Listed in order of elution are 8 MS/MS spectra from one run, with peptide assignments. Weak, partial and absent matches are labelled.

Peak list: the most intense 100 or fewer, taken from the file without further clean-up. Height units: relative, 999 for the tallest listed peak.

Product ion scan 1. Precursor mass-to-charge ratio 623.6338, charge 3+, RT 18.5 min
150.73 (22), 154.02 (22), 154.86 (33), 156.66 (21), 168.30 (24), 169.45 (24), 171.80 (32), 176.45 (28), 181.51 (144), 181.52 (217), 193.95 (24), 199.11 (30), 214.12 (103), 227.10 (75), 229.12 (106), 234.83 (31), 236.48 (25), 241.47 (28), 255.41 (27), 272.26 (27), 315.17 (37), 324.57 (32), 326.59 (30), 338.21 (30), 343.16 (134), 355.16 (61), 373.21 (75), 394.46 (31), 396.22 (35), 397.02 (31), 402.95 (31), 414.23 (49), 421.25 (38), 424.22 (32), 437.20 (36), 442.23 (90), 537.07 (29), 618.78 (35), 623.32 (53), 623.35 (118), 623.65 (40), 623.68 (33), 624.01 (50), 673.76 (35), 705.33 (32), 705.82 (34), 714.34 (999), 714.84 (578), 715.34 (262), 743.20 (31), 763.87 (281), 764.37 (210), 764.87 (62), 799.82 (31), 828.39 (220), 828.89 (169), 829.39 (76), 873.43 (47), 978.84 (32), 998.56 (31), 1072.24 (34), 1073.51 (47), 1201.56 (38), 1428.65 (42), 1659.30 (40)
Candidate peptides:
1. GGVEVPEQAEEENKPEK, good
Fragment ions: y3 = 373.21, y7 = 873.43, y9 = 1073.51, y10 = 1201.56, y12++ = 714.34, y13++ = 763.87, y14++ = 828.39, b3 = 214.12, b4 = 343.16, b5 = 442.23, y12-H2O++ = 705.33, y12-NH3++ = 705.82, b5-H2O = 424.22, a4 = 315.17, a5 = 414.23, int PE-CO = 199.11, int PE = 227.10, int VE = 229.12, int PEQ = 355.16, y12++ iso1 = 714.84, y12++ iso2 = 715.34, y13++ iso1 = 764.37, y13++ iso2 = 764.87, y14++ iso1 = 828.89, y14++ iso2 = 829.39

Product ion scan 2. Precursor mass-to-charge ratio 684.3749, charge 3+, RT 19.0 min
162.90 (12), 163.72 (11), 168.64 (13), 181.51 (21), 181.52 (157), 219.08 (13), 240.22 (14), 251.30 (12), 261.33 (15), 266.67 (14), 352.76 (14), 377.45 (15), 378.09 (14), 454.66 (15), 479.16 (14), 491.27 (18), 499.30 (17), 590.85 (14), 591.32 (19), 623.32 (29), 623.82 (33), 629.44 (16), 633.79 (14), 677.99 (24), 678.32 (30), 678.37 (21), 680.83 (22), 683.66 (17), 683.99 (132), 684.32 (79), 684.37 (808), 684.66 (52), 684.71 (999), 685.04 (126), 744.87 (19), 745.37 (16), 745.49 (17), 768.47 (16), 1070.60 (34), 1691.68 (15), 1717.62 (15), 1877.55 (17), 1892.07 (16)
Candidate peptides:
1. RRPEGASVQSGSAAVVGVAPR, tentative
Fragment ions: y5 = 499.30, y8 = 768.47, y12 = 1070.60, b9++ = 491.27, y13-NH3++ = 591.32, prec-H2O+++ = 678.37, prec+++ = 684.37, prec+++ iso1 = 684.71, prec+++ iso2 = 685.04

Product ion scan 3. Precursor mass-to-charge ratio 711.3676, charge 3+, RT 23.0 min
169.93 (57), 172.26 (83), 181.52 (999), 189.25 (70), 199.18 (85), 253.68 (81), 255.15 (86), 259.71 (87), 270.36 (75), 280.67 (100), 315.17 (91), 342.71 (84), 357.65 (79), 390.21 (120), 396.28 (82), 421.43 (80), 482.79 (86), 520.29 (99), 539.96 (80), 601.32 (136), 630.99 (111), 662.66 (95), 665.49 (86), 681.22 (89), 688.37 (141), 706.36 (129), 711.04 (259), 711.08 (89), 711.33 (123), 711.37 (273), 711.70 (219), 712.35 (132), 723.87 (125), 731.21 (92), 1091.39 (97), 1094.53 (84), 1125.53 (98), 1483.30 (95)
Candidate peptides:
1. ILHKGNEVFYNEAQVTNR, tentative
Fragment ions: y3 = 390.21, y6 = 688.37, y9 = 1094.53, b10++ = 601.32, a2 = 199.18, prec+++ = 711.37, prec+++ iso1 = 711.70

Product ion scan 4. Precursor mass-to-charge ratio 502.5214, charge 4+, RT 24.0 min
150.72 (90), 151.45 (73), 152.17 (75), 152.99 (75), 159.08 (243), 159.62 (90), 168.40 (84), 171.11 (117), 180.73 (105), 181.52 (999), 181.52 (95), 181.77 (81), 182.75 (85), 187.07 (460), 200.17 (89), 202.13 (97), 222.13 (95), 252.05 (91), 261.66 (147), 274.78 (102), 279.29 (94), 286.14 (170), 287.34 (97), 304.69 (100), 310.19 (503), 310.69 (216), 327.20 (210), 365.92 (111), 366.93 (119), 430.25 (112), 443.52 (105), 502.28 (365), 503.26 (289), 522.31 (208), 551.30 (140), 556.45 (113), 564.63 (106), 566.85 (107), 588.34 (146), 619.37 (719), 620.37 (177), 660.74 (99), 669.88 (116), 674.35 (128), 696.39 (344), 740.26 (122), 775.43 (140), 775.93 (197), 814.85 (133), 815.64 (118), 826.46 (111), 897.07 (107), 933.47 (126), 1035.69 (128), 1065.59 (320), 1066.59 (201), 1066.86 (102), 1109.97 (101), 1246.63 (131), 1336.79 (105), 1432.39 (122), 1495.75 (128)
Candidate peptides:
1. GEVATSAPTKPSYVPPHLR, good
Fragment ions: y4 = 522.31, y4++ = 261.66, y5 = 619.37, y5++ = 310.19, y9 = 1065.59, y12++ = 696.39, y14++ = 775.43, b2 = 187.07, b3 = 286.14, y10-H2O++ = 588.34, a2 = 159.08, int PTK = 327.20, int PTKPSY = 674.35, y5++ iso1 = 310.69, y5 iso1 = 620.37, y14++ iso1 = 775.93, y9 iso1 = 1066.59

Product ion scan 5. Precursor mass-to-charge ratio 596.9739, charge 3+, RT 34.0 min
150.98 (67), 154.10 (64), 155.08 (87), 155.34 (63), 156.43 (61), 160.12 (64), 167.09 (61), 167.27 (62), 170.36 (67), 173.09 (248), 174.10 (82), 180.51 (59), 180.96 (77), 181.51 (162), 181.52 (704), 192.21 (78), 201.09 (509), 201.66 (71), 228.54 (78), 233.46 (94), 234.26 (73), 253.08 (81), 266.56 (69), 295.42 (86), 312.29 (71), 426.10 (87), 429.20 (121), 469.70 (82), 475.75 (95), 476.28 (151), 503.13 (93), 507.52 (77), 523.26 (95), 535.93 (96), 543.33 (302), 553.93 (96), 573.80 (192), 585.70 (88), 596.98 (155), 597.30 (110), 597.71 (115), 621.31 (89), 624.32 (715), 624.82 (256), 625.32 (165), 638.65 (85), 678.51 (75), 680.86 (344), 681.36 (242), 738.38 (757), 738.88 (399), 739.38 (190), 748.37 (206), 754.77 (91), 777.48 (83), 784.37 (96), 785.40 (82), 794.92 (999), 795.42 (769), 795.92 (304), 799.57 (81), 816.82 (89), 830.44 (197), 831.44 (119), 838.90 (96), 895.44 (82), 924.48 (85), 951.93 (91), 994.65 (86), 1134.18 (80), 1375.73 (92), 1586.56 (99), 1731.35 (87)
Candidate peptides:
1. AELDITAAQREDLSTR, good
Fragment ions: y4 = 476.28, y10++ = 573.80, y11++ = 624.32, y12++ = 680.86, y13++ = 738.38, y14++ = 794.92, b2 = 201.09, b4 = 429.20, b8 = 785.40, b14-H2O++ = 748.37, a2 = 173.09, prec+++ = 596.98, a2 iso1 = 174.10, y11++ iso1 = 624.82, y11++ iso2 = 625.32, y12++ iso1 = 681.36, y13++ iso1 = 738.88, y13++ iso2 = 739.38, y14++ iso1 = 795.42, y14++ iso2 = 795.92

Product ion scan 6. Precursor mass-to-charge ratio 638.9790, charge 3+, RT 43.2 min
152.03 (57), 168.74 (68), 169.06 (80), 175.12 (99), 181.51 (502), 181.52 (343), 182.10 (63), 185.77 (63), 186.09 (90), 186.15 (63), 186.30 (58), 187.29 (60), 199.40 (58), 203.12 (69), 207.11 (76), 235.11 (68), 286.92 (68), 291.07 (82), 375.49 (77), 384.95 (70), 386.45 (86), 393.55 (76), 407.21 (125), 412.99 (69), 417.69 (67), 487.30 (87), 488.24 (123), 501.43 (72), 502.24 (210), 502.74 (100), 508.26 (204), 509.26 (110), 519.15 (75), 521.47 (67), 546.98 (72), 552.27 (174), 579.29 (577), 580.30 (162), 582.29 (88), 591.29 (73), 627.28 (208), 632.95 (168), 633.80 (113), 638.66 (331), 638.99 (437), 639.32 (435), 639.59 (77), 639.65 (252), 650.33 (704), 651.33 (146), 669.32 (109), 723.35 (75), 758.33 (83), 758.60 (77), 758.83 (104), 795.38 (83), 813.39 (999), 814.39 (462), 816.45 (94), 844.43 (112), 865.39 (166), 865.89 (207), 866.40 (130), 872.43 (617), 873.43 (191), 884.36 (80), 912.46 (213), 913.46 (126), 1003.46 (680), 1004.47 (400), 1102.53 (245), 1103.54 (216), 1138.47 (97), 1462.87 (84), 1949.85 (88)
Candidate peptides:
1. GVLHSTGGYMVYAATTMR, good
Fragment ions: y1 = 175.12, y3 = 407.21, y4 = 508.26, y5 = 579.29, y6 = 650.33, y7 = 813.39, y8 = 912.46, b9 = 872.43, b10 = 1003.46, b10++ = 502.24, b11 = 1102.53, y7-H2O = 795.38, a9 = 844.43, int YA-CO = 207.11, int YA = 235.11, b10++ iso1 = 502.74, y4 iso1 = 509.26, y5 iso1 = 580.30, y6 iso1 = 651.33, y7 iso1 = 814.39, b9 iso1 = 873.43, y8 iso1 = 913.46, b10 iso1 = 1004.47, b11 iso1 = 1103.54

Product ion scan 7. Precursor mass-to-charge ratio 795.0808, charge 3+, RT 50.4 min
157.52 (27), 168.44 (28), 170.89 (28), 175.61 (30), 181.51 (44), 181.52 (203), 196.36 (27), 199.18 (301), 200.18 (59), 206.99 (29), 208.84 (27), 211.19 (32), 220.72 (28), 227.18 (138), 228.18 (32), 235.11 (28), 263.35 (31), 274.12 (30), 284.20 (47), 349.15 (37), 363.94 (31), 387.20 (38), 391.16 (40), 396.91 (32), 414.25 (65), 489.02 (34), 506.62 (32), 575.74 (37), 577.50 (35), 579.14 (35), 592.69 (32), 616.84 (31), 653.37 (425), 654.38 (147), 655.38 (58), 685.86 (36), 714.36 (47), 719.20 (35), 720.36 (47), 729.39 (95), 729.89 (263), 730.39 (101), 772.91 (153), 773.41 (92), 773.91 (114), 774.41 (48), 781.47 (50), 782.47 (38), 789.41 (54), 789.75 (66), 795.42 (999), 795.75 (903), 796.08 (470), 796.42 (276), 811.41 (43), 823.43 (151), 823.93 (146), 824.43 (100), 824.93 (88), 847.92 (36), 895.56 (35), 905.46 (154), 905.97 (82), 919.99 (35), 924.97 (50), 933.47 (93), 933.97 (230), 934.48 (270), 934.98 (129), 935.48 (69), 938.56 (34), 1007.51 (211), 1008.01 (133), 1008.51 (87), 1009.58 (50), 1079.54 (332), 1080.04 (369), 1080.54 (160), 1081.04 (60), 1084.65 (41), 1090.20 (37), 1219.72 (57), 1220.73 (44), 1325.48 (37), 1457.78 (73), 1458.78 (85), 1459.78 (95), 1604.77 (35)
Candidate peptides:
1. LIGSFGYTSPSYTDLKPAAPAAR, good
Fragment ions: y4 = 414.25, y7 = 653.37, y8 = 781.47, y10 = 1009.58, y14 = 1457.78, y14++ = 729.39, y15++ = 772.91, y16++ = 823.43, y18++ = 933.47, b2 = 227.18, b3 = 284.20, y18-NH3++ = 924.97, b17-H2O++ = 905.46, a2 = 199.18, prec-NH3+++ = 789.41, int SF = 235.11, int GSFG = 349.15, a2 iso1 = 200.18, b2 iso1 = 228.18, y7 iso1 = 654.38, y7 iso2 = 655.38, y15++ iso1 = 773.41, y15++ iso2 = 773.91, y15++ iso3 = 774.41, y8 iso1 = 782.47, prec-NH3+++ iso1 = 789.75, y16++ iso1 = 823.93, y16++ iso2 = 824.43, y16++ iso3 = 824.93, b17-H2O++ iso1 = 905.97, y14 iso1 = 1458.78, y14 iso2 = 1459.78

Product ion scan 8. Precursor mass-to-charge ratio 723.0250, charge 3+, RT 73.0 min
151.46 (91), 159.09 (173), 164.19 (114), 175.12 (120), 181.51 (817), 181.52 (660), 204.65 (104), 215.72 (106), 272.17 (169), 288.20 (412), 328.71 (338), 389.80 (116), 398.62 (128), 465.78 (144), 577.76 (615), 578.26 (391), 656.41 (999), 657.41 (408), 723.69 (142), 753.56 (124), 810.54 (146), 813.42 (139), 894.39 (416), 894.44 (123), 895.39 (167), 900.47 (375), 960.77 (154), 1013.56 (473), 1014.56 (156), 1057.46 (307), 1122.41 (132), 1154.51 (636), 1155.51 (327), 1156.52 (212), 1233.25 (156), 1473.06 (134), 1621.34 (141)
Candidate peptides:
1. KFGPIGWNIPYGFDDGDLR, good
Fragment ions: y1 = 175.12, y2 = 288.20, y8 = 894.39, y9 = 1057.46, y10 = 1154.51, y10++ = 577.76, b8 = 900.47, b9 = 1013.56, W immonium = 159.09, y10++ iso1 = 578.26, y8 iso1 = 895.39, b9 iso1 = 1014.56, y10 iso1 = 1155.51, y10 iso2 = 1156.52

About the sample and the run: Species sampled: Chlamydomonas reinhardtii. The study determines the structure of retrograde intraflagellar transport trains in Chlamydomonas cilia using cryo-electron tomography and in situ cross-linking mass spectrometry. Cilia from a temperature-sensitive dynein-2 mutant, shifted to the restrictive temperature to enrich retrograde trains, were cross-linked with DSSO during deciliation. Size-exclusion fractions of the digest were analysed by LC-MS in two independent preparations. Deciliated cilia cross-linked in situ with 1 mM DSSO, acetone precipitated, reduced, alkylated, digested with trypsin/LysC, C18 desalted, fractionated by Superdex 30 size exclusion chromatography; Orbitrap Eclipse LC-MS with FAIMS at several compensation voltages. Experimental condition: strain: CC-4422 (dhc1b-3, mt+); genotype: dhc1b-3 temperature-sensitive dynein-2 heavy chain mutant; material: cilia; treatment: 34 °C for 10 hours, in situ DSSO cross-linking; medium: Tris-acetate-phosphate (TAP); extract: DSSO cross-linked peptides, size exclusion chromatography fraction; fraction: SEC C4. The digest was prepared with trypsin. Mass spectrometer used: Orbitrap Eclipse.